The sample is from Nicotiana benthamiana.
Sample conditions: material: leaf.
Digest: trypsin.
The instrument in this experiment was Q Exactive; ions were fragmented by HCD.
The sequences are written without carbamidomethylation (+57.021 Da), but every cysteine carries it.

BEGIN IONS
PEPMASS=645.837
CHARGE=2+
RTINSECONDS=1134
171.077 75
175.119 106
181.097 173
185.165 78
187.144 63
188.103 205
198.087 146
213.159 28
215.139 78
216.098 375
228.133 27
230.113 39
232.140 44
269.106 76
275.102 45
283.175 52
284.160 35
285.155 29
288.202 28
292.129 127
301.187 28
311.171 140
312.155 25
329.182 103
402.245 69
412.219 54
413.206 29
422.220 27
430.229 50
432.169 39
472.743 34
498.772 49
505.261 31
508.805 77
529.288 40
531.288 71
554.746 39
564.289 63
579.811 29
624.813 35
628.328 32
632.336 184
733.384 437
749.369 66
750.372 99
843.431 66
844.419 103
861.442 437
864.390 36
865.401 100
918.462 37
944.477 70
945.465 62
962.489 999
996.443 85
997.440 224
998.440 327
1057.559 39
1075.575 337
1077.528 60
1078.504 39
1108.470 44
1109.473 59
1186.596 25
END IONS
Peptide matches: {"TGGLSLSLAGSDGR": "fairly high"}
Mods: none
Chemical formula: C52H91N17O21
Explained intensity: 40%
Measured neutral mass: 1289.659 Da
Order not shown by the fragments: T1-G3, S5-D12
Matched peaks: y1 +R (175.119) | y2 +G (232.140) | y10 (962.489) | y11 +L (1075.575) | b3 +TGG (216.098) | b4 +L (329.182) | y10-18 (944.477) | y10-17 (945.465) | y10-18^2 (472.743) | y11-18 (1057.559) | b3-18 (198.087) | b4-18 (311.171) | a3 (188.103) | a4 (301.187) | GGL internal (228.133)